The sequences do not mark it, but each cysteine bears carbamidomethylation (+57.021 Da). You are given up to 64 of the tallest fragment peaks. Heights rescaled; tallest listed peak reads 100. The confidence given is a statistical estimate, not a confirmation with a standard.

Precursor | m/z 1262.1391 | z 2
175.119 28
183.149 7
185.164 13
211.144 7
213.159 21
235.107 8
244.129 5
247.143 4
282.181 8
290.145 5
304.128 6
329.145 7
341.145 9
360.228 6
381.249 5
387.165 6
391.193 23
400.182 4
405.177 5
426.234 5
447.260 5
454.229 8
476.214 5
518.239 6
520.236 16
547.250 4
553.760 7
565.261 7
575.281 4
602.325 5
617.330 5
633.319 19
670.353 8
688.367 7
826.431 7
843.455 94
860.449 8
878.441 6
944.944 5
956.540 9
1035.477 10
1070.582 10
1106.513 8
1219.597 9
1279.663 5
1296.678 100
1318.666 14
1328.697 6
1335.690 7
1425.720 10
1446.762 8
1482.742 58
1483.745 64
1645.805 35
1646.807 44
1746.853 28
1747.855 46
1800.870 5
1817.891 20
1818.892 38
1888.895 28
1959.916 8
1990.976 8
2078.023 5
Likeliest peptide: IVFSSTAATYGEPENIPILETDR (0.99)
Mods: none | Elemental formula: C112H175N27O39 | Theoretical neutral mass: 2522.2540 Da | Mass error: +3.8 ppm | Protein match: UDP-glucose 4-epimerase (Cthe_0186, A3DBU8) | Residues: 136-158 | Organism: Acetivibrio thermocellus
Peak assignments:
175.12 → y1
290.15 → y2
391.19 → y3
520.24 → y4
633.32 → y5
843.46 → y7
956.54 → y8
1070.58 → y9
1296.68 → y11
1425.72 → y12
1482.74 → y13
1645.81 → y14
1746.85 → y15
1817.89 → y16
213.16 → b2
360.23 → b3
447.26 → b4
826.43 → y7-NH3
1279.66 → y11-NH3
1800.87 → y16-NH3
617.33 → b6-H2O
688.37 → b7-H2O
860.45 → b9-H2O
185.16 → a2
183.15 → int IP-CO
211.14 → int IP
235.11 → int FS
244.13 → int TAA
247.14 → int VF
341.15 → int PEN
454.23 → int PENI
1483.75 → y13 iso1
1646.81 → y14 iso1
1747.86 → y15 iso1
1818.89 → y16 iso1

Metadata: Proteolysis: trypsin. MS instrument: Q Exactive | fragmentation: HCD.